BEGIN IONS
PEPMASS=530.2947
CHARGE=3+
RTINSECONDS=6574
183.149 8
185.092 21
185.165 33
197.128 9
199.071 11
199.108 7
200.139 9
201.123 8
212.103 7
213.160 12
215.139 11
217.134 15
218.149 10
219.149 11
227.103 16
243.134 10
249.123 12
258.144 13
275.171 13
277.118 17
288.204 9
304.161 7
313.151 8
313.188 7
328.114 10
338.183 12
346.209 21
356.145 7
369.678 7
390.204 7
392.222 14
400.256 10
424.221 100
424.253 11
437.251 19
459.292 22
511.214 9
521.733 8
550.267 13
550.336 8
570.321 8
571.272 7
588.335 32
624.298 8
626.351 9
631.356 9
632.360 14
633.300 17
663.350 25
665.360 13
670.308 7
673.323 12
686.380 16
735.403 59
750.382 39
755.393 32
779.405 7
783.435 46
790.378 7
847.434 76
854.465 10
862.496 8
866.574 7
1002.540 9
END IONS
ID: LAKSPEEVFEIAQK [0.90]
Chemical formula: C72H117N17O23
Calculated monoisotopic mass: 1587.8508 Da
Precursor mass error: +7.2 ppm
Share of listed intensity explained: 24%
Cleavages seen: 8 of 13
Protein's organism: Chlorobaculum tepidum
Precursor neutral mass: 1587.862 Da
Identified fragments:
258.144 y2-NH3
275.171 y2
313.188 int(KSP)
346.209 y3
356.145 int(PEE)
390.204 int(FEI)
400.256 b4
459.292 y4
570.321 y5-H2O
588.335 y5
626.351 b6
735.403 y6
755.393 b7
854.465 b8
Another precursor seems to contribute: IVPSLEM[Oxidation]VR [z=2] - b2 213.160, y4 550.267, y5 663.350, y6 750.382, y7 847.434

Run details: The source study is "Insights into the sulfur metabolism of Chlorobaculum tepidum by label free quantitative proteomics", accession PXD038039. Sampled organism(s): Chlorobaculum tepidum TLS. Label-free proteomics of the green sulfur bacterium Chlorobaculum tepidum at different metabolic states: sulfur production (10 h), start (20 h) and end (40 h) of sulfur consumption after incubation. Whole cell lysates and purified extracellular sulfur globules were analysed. Sample details: material: whole cell lysate; time: 40 hours post incubation. Proteins were digested with trypsin. Fragmentation type: HCD.